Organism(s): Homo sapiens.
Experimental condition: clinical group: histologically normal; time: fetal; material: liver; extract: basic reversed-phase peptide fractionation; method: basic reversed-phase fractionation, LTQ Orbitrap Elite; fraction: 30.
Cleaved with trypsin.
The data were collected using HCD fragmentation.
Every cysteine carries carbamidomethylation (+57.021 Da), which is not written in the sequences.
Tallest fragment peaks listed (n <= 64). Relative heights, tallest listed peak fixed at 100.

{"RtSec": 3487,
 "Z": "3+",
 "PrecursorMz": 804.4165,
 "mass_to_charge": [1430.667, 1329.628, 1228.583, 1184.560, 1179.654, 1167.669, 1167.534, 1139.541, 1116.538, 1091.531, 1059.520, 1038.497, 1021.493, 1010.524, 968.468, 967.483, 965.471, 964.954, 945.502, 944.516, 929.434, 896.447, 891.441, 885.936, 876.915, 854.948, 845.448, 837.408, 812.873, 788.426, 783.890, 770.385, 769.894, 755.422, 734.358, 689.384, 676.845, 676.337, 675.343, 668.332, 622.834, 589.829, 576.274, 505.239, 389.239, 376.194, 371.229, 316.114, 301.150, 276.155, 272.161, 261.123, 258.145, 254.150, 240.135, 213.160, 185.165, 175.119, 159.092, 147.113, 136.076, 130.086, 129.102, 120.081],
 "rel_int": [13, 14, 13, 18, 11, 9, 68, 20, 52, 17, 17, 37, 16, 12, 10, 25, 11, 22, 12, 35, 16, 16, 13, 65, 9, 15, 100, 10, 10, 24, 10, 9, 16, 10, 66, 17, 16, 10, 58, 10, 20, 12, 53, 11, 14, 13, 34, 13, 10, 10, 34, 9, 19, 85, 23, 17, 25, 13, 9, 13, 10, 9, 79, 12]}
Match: [Gln->pyro-Glu]-QLESVRAEAAEKGDVGLVAENSR
Reliability: highly likely
Monoisotopic mass: 2410.2088 Da; Precursor error: +7.8 ppm; Protein: DNA ligase 1 (LIG1, P18858); Residues: 365-387; Taxon: Homo sapiens; Measured neutral mass: 2410.228 Da; Order taken from the database: Q1-E8, A10-E11, K12-G13, N21-S22
Explained peaks:
ion	m/z
y1+	175.12
internal KGD	301.15
y3+	376.19
y4+	505.24
y5+	576.27
y12++	622.83
b13-NH3++	668.33
y6+	675.34
b13++	676.85
b14++	734.36
b15++	783.89
y7+	788.43
y8+	845.45
b8+	896.45
y9+	944.52
b9+	967.48
b10-NH3+	1021.49